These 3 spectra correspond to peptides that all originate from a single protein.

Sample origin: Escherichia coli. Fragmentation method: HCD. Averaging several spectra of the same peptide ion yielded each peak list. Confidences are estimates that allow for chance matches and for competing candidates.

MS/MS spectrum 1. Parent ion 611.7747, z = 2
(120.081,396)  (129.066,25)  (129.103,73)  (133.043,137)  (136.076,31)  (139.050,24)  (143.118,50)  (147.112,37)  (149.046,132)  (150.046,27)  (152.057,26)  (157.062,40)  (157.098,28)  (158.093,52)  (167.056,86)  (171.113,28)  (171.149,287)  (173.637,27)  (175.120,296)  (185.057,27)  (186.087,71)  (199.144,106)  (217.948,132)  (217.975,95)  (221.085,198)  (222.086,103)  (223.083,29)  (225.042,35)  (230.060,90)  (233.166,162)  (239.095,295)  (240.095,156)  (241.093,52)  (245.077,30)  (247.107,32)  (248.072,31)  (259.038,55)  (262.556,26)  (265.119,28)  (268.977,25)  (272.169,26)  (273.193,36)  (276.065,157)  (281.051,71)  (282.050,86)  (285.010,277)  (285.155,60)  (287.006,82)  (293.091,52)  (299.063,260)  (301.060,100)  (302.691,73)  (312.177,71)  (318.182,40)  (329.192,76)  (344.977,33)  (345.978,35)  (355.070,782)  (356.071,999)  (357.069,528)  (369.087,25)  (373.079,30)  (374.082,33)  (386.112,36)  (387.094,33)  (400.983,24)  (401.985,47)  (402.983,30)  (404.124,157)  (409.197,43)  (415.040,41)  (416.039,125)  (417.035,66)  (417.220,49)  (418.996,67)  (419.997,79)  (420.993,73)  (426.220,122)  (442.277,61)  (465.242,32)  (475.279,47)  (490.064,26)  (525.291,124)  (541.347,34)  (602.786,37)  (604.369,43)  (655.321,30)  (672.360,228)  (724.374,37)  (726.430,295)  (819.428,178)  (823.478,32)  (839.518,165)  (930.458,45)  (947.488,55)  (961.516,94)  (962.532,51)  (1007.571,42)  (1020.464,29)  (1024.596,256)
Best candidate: C(cam)DQFFVNHR [0.99]
Annotated peaks: y1 at 175.120; y2 at 312.177; y3 at 426.220; y4 at 525.291; y5 at 672.360; y6 at 819.428; y7 at 947.488; b2 at 276.065; b3 at 404.124; y1-17 at 158.093; y3-17 at 409.197; y7-17 at 930.458; b3-18 at 386.112; b3-17 at 387.094; a1 at 133.043; a2 at 248.072; imm F at 120.081

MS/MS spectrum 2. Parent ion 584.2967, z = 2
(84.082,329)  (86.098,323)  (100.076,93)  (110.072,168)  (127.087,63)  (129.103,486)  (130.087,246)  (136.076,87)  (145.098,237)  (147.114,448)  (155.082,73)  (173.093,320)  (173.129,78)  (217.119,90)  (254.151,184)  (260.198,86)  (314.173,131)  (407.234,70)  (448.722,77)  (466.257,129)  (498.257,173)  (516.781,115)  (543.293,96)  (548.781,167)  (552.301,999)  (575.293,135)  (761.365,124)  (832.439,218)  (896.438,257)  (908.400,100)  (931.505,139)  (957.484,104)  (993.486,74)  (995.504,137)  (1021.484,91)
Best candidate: ATVSMRDM(ox)LK [0.95]; or ATVSM(ox)RDMLK [0.05]
Annotated peaks (first sequence): y1 at 147.114; y2 at 260.198; y3 at 407.234; y7 at 896.438; y7^2 at 448.722; y8 at 995.504; y8^2 at 498.257; y9^2 at 548.781; b2 at 173.093; b7 at 761.365; b8 at 908.400; b9 at 1021.484; y1-18 at 129.103; y1-17 at 130.087; y7-64 at 832.439; y8-64 at 931.505; y8-64^2 at 466.257; y9-64^2 at 516.781; b2-18 at 155.082; b3-18 at 254.151; b9-64 at 957.484; a2 at 145.098; a9 at 993.486; p-64^2 at 552.301; p-18^2 at 575.293; imm K-17 at 84.082; imm L/I at 86.098

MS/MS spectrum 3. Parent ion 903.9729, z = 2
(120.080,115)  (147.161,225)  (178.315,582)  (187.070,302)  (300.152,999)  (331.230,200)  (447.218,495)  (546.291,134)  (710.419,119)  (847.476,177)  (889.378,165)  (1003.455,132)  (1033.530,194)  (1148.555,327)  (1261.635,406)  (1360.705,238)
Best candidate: DALFVIDADHEHIAIK [0.99]
Annotated peaks: y3 at 331.230; y7 at 847.476; y9 at 1033.530; y10 at 1148.555; y11 at 1261.635; y12 at 1360.705; b2 at 187.070; b3 at 300.152; b4 at 447.218; b5 at 546.291; imm F at 120.080

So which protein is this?
Small ribosomal subunit protein uS2 (rpsB, P0A7V0).

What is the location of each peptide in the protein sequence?
ATVSMRDMLK (2-11), CDQFFVNHR (87-95), DALFVIDADHEHIAIK (159-174).

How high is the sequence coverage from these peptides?
covered=35; length=241 residues; coverage=15%